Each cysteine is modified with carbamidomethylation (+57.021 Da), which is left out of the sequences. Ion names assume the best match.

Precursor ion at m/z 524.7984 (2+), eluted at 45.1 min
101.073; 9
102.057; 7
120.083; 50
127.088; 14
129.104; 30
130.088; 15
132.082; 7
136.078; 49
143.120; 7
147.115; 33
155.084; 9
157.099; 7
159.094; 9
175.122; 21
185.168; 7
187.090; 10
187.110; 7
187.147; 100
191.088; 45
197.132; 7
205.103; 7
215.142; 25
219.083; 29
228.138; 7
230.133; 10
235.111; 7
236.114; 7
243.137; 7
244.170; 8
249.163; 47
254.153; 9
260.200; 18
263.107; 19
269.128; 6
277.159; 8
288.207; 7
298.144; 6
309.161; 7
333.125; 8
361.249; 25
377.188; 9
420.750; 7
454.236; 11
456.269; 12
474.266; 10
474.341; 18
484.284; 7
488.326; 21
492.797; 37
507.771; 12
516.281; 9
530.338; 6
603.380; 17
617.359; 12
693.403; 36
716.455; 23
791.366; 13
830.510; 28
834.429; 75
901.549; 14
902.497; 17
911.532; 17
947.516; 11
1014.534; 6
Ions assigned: 102.057 (imm E), 129.104 (y1-H2O), 130.088 (y1-NH3), 147.115 (y1), 155.084 (b2-CH4SO), 191.088 (a2), 219.083 (b2), 260.200 (y2), 269.128 (b3-CH4SO), 333.125 (b3), 361.249 (y3), 492.797 (parent-CH4SO 2+), 516.281 (parent-NH3 2+), 603.380 (y5), 830.510 (y7), 901.549 (y8)
Call: M[+15.9949]ANLEITLK
Confidence in the match: 99%
Other candidates: none
Modified residues: oxidation on M1; Chemical formula: C45H81N11O15S; Precursor mass error: +17.9 ppm; Explained intensity: 29%; Cleavages seen: 7 of 8; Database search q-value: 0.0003

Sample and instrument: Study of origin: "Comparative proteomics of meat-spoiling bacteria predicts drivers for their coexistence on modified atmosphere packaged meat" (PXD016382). Conditions of this sample: material: bacterial cells; medium: meat simulation medium; time: exponential growth phase. Proteins were proteolysed with trypsin. The fragmentation method was HCD, and the measurements were made on Q Exactive HF-X.